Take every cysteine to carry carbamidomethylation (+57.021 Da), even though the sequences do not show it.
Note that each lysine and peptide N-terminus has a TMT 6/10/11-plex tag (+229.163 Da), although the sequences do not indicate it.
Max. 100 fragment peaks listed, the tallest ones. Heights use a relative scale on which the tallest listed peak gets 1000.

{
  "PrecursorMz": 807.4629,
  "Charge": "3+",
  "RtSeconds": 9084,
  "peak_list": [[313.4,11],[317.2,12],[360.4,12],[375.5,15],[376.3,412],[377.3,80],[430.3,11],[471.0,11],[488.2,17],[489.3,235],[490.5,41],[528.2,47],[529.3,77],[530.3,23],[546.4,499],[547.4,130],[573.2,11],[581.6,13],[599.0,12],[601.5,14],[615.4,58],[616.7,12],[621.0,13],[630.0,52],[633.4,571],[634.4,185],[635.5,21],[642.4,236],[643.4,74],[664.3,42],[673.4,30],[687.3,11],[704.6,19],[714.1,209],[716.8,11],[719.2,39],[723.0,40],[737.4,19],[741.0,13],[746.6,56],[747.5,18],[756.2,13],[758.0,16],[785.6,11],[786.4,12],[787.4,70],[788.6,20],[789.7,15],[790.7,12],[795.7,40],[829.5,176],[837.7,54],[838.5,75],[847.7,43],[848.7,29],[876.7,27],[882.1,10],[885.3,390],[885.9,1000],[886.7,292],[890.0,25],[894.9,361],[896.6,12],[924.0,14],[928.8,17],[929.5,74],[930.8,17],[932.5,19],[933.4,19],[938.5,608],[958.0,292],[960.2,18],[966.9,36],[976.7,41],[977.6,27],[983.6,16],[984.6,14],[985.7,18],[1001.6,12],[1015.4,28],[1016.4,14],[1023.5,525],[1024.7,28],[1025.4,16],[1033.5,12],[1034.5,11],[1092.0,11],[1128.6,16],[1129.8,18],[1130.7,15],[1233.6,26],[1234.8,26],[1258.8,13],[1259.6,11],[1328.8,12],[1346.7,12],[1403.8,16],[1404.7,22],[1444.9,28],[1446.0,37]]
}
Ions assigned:
y1 376.3
y1 iso1 377.3
y2 489.3
y2 iso1 490.5
y3 546.4
y3 iso1 547.4
y4-18 615.4
b9^2 630.0
y4 633.4
y4 iso1 634.4
b4 642.4
b4 iso1 643.4
b10^2 673.4
b11-18^2 714.1
b11^2 723.0
y5 746.6
y5 iso1 747.5
b12^2 787.4
y6 847.7
y6 iso1 848.7
b14-18^2 885.9
y14^2 890.0
b14^2 894.9
b15^2 938.5
b16-18^2 or b16-17^2 958.0
y7 976.7
y7 iso1 977.6
b17^2 1023.5
b11 1444.9
ID: SIVLPFN(+0.98)QESVETISGLK (90%) or SIVLPFNQ(+0.98)ESVETISGLK (5%)
The site of the modification is ambiguous.
Mods: deamidation on N7
Molecular formula: C104[13C]8H184N22[15N]2O34
Mass error: +2.2 ppm
Matched intensity: 72%
Source protein: Uncharacterized protein (PAPYR_6373, A0ABQ8UFF5)
Precursor neutral mass: 2419.367 Da
Order not fixed by the main ion series: S1-L4, P5-E9

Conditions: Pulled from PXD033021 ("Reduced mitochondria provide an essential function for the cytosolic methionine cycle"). The sample analysed here came from Paratrimastix pyriformis. Recorded for this sample: material: cells; tmt channels: differential centrifugation subcellular fractions (LOPIT). For digestion, trypsin was used. For these measurements the instrument was Orbitrap Fusion and fragmentation was done by CID. Fragment m/z values are accurate only to about 0.5.